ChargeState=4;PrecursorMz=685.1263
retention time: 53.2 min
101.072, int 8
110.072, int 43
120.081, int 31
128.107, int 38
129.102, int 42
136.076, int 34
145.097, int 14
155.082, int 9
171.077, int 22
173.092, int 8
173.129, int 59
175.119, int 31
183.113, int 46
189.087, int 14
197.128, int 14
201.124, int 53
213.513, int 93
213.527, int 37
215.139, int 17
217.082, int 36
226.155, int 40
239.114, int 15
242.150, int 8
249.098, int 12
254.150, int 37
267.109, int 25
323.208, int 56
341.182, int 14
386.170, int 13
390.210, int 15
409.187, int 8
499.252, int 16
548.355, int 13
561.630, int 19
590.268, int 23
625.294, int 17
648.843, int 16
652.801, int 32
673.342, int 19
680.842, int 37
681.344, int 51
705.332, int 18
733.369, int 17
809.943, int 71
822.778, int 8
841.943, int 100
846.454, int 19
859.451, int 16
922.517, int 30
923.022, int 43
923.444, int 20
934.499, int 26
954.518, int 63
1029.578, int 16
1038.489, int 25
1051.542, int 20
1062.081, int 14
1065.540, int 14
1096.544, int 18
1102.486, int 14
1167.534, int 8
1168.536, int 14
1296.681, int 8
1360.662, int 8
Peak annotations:
175.119	y1
923.444	y7
1051.542	y8
1360.662	y11
680.842	y11^2+
841.943	y14^2+
561.630	y14^3+
954.518	y16^2+
822.778	y22^3+
846.454	y23^3+
201.124	b2
859.451	y7-CH4SO
1296.681	y11-CH4SO
648.843	y11-CH4SO^2+
809.943	y14-CH4SO^2+
922.517	y16-CH4SO^2+
183.113	b2-H2O
254.150	b3-H2O
341.182	b4-H2O
173.129	a2
323.208	int. PKP
548.355	int. PKPPK
136.076	imm. Y
681.344	y11^2+ 13C
923.022	y16-CH4SO^2+ 13C
Candidate sequences:
1. VTASSGITIPKPPKPPDKPLM(ox)PYMR 0.60
2. VTASSGITIPKPPKPPDKPLMPYM(ox)R 0.30
From protein: SWI/SNF-related matrix-associated actin-dependent regulator of chromatin subfamily E member 1 (SMARCE1, Q969G3) | Organism: Homo sapiens | Precursor neutral mass: 2736.476 Da

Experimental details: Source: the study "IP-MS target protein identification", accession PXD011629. Conditions of this sample: material: SDS-PAGE gel band of immunoprecipitate; treatment: immunoprecipitation with monoclonal antibody; extract: antibody pull-down, in-gel digest. Cleaved with trypsin. The fragmentation method was HCD.